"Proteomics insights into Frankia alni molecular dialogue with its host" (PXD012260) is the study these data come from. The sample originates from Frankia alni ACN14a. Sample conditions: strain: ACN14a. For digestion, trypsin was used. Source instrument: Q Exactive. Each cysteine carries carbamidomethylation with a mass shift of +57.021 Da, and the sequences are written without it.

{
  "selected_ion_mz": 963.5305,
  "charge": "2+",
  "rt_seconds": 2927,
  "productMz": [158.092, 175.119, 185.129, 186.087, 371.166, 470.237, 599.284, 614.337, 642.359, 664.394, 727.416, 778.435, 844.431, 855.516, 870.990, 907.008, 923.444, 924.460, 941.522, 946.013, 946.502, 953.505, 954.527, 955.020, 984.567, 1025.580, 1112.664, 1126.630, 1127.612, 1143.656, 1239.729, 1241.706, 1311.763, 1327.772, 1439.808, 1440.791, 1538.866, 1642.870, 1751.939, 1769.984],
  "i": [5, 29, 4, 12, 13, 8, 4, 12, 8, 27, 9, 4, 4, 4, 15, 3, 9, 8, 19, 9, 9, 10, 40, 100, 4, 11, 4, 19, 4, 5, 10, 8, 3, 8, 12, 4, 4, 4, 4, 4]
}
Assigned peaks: 175.12 is y1, 1143.66 is y10, 1327.77 is y12, 664.39 is y12++, 778.44 is y14++, 870.99 is y16++, 186.09 is b2, 371.17 is b4, 470.24 is b5, 599.28 is b6, 1751.94 is b17, 614.34 is y5-NH3, 727.42 is y6-NH3, 1025.58 is y9-NH3, 1126.63 is y10-NH3, 1239.73 is y11-NH3, 1439.81 is y13-NH3, 1538.87 is y14-NH3, 158.09 is a2, 954.53 is p-H2O++, 955.02 is p-NH3++, 185.13 is int. AL
Best candidate: NAGQVEALTANLISVNRR (prob. 0.90)
Mods: none
Error: +1.1 ppm
Matched intensity: 75%
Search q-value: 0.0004
From protein: Oxidoreductase (FRAAL5173, Q0RFD3)
Protein positions: 198-215
Protein's organism: Frankia alni
Neutral mass: 1925.046 Da